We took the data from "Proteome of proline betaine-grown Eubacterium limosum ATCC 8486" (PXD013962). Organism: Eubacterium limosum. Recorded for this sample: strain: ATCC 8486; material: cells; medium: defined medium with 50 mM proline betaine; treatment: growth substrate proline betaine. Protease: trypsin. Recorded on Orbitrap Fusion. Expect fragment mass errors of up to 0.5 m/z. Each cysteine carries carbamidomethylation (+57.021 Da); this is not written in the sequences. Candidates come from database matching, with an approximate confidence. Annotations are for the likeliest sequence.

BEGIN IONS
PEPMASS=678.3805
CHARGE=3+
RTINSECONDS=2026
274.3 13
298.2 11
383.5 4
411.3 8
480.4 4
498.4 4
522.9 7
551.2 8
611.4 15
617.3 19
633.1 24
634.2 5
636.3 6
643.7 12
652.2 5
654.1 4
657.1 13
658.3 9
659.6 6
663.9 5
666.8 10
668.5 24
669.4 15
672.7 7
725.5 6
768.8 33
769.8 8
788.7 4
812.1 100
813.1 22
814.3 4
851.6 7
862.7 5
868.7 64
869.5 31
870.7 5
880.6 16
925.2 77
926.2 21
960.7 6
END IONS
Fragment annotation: 274.3 y2 | 298.2 b3 | 411.3 b4 | 480.4 b5-H2O | 498.4 b5 | 522.9 y9++ | 551.2 y10++ | 617.3 y17+++ | 633.1 y11++ | 668.5 y12++ | 768.8 y14++ | 812.1 y15++ | 868.7 y16++ | 880.6 b17++ | 925.2 y17++ | 960.7 y18++
Possible identities:
1. LAILSSLAYGGIIKDEDVR, probability 0.99
Formula: C91H153N23O29; Theoretical neutral mass: 2032.1205 Da; Precursor mass error: -0.4 ppm; Share of listed intensity explained: 64%; Bonds covered: 10 of 18; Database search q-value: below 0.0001; Neutral mass: 2032.120 Da